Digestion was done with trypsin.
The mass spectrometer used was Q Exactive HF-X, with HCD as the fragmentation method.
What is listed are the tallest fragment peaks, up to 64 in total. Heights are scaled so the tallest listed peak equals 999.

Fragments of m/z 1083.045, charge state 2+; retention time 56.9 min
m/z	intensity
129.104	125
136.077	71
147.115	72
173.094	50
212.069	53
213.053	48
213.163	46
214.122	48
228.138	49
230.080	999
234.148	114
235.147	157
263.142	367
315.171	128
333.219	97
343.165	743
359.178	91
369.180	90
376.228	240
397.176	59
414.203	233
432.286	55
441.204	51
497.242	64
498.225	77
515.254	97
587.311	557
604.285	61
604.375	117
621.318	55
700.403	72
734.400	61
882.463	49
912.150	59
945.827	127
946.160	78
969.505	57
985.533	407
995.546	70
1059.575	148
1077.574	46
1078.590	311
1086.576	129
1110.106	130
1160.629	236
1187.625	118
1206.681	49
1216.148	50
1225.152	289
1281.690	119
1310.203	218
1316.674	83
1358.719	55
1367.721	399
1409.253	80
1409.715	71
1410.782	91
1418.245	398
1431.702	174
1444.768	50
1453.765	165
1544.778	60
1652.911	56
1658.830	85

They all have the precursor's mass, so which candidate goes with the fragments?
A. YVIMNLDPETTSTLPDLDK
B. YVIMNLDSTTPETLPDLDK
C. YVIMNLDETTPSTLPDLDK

Result: C, YVIMNLDETTPSTLPDLDK. Per candidate, the matched b and y ions number 10 for A, 10 for B and 13 for C.

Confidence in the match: 0.90
Ion assignments: 129.104 = y1-H2O | 136.077 = imm(Y) | 147.115 = y1 | 235.147 = a2 | 263.142 = b2 | 359.178 = int(IMN) | 376.228 = b3 | 441.204 = int(PDLD) | 587.311 = y5 | 604.285 = b5-NH3 | 621.318 = b5 | 734.400 = b6 | 985.533 = y9 | 1086.576 = y10 | 1187.625 = y11 | 1316.674 = y12 | 1431.702 = y13 | 1544.778 = y14 | 1658.830 = y15
Likely co-fragmented peptide: DNLATNGIETTGASHILEGFKPVYDATVVSK (3+, m/z 1083.24): 230.080 = b2 | 234.148 = y2 | 333.219 = y3 | 343.165 = b3 | 414.203 = b4 | 432.286 = y4 | 515.254 = b5 | 604.375 = y6 | 882.463 = y8 | 1078.590 = y10 | 1206.681 = y11 | 1410.782 = y13 | 1652.911 = y15